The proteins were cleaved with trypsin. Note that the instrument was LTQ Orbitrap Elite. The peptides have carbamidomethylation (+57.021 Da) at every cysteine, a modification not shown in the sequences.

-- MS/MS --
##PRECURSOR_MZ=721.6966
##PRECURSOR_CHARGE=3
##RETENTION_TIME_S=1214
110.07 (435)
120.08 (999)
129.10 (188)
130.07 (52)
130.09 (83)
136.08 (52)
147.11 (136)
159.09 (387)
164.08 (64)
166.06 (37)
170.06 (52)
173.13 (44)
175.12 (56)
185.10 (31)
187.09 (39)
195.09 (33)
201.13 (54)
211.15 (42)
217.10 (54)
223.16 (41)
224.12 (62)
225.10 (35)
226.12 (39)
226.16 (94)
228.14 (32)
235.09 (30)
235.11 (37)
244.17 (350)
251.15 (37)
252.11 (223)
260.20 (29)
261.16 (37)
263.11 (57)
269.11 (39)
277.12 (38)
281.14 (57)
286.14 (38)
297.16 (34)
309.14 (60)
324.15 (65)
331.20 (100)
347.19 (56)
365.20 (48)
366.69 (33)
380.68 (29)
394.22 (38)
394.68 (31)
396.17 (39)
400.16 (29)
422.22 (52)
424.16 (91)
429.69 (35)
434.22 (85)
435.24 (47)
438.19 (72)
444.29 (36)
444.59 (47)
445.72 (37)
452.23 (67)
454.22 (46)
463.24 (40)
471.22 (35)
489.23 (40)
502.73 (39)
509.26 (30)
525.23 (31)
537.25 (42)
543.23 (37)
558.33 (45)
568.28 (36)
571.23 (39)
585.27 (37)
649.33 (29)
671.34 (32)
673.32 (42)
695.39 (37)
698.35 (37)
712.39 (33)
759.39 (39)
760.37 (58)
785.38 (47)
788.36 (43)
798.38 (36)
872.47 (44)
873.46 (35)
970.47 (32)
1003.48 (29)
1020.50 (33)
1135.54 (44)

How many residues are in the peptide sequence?
Length: 19 residues.

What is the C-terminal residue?
K (lysine).

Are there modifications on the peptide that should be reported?
Affirmative: deamidation on N2.

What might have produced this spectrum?
#1 FN(deam)GGGHINHSIFWHNLSPK | 98%

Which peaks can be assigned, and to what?
147.11 [y1], 244.17 [y2], 331.20 [y3], 444.29 [y4], 558.33 [y5], 695.39 [y6], 263.11 [b2], 571.23 [b6], 1135.54 [b11], 129.10 [y1-H2O], 130.09 [y1-NH3], 226.16 [y2-H2O], 502.73 [b10-H2O^2], 235.11 [a2], 543.23 [a6], 173.13 [internal-SI-CO], 201.13 [internal-SI], 224.12 [internal-NH-CO], 225.10 [internal-HS], 228.14 [internal-IN], 251.15 [internal-HI], 252.11 [internal-NH], 261.16 [internal-IF], 309.14 [internal-GGGH], 324.15 [internal-WH], 422.22 [internal-GHIN], 438.19 [internal-WHN], 452.23 [internal-INHS], 471.22 [internal-FWH], 585.27 [internal-FWHN], 110.07 [immonium H], 120.08 [immonium F], 159.09 [immonium W]

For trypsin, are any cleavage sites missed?
No missed cleavages.